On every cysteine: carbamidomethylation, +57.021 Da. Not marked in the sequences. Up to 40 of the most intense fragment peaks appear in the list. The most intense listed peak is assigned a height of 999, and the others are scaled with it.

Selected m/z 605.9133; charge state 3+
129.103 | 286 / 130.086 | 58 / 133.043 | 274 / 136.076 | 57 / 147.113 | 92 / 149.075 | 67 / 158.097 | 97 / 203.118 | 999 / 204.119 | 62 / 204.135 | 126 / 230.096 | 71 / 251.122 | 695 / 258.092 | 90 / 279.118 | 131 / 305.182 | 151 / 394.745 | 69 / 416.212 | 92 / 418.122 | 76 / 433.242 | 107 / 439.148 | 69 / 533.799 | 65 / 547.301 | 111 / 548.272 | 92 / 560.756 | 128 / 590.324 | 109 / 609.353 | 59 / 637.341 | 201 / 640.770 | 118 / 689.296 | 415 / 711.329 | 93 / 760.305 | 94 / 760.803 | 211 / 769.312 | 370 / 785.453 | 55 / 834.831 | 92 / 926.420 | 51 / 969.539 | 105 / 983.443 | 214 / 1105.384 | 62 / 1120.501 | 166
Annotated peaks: 147.113 = y1 | 204.135 = y2 | 305.182 = y3 | 433.242 = y4 | 548.272 = y5 | 711.329 = y6 | 926.420 = y8 | 983.443 = y9 | 1120.501 = y10 | 560.756 = y10(2+) | 640.770 = y11(2+) | 689.296 = y12(2+) | 769.312 = y13(2+) | 834.831 = y14(2+) | 279.118 = b2 | 439.148 = b3 | 129.103 = y1-H2O | 130.086 = y1-NH3 | 416.212 = y4-NH3 | 760.305 = y13-H2O(2+) | 760.803 = y13-NH3(2+) | 251.122 = a2 | 230.096 = CP-CO internal | 258.092 = CP internal | 418.122 = CPC internal | 133.043 = immonium C(cam) | 136.076 = immonium Y
Peptide matches: {"FMCPCHGSQYDQTGK": "high"}
Modifications: only the fixed ones; Calculated mass: 1814.7175 Da; Mass error: +0.3 ppm; Matched intensity: 68%; Protein: plastoquinol--plastocyanin reductase (PETC, D7FL45); Location: 170-184; Species: Ectocarpus siliculosus; Order taken from the database: S8-Q9

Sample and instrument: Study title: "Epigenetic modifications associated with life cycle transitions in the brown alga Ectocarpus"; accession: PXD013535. Source organism: Ectocarpus siliculosus. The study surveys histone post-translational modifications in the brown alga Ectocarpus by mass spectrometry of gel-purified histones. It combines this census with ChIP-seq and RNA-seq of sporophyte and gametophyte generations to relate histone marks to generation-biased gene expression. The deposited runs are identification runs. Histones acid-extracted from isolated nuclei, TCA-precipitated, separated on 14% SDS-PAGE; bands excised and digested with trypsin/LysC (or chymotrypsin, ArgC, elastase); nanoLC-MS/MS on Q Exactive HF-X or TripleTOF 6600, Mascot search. Enzyme used for proteolysis: trypsin. Spectra from Q Exactive HF-X, fragmentation method HCD.